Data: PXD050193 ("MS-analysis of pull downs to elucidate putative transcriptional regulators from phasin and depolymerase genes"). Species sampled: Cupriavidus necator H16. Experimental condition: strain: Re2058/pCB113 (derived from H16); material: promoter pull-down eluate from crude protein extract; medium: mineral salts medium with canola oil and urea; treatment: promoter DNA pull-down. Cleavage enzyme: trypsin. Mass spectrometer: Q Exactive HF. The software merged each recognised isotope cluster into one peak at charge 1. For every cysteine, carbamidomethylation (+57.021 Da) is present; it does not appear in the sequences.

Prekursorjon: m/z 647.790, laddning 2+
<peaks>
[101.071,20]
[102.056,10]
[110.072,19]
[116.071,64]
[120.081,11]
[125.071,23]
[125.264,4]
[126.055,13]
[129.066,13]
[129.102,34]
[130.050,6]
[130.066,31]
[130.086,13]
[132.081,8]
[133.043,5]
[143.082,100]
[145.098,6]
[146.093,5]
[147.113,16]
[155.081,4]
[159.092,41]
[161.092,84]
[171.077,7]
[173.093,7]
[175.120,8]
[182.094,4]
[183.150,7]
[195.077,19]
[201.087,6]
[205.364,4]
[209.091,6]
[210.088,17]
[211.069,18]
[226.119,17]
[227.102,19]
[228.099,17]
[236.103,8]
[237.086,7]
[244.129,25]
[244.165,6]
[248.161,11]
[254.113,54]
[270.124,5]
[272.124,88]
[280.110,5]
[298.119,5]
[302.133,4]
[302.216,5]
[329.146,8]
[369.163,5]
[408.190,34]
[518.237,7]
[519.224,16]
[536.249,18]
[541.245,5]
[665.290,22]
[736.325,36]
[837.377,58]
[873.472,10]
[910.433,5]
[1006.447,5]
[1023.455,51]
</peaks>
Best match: [Acetyl]-TQWTAEQCTK
Conf.: firm, 99%
PTMs: acetylation on the N-terminus; Monoisotopic mass: 1293.5660 Da; Explained intensity: 56%; Cleavages seen: 8 of 9; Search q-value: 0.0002; Taxon: Cupriavidus necator
Ions assigned:
101.071 immonium Q
102.056 immonium E
116.071 a1
129.102 y1-H2O
130.086 y1-NH3
133.043 immonium C(cam)
145.098 internal-TA-CO
147.113 y1
155.081 internal-TA-H2O
159.092 immonium W
173.093 internal-TA
201.087 internal-AE
244.129 a2
248.161 y2
254.113 b2-H2O
272.124 b2
302.133 internal-TAE
329.146 internal-AEQ
408.190 y3
518.237 y4-H2O
519.224 y4-NH3
536.249 y4
541.245 b4-H2O
665.290 y5
736.325 y6
837.377 y7
1023.455 y8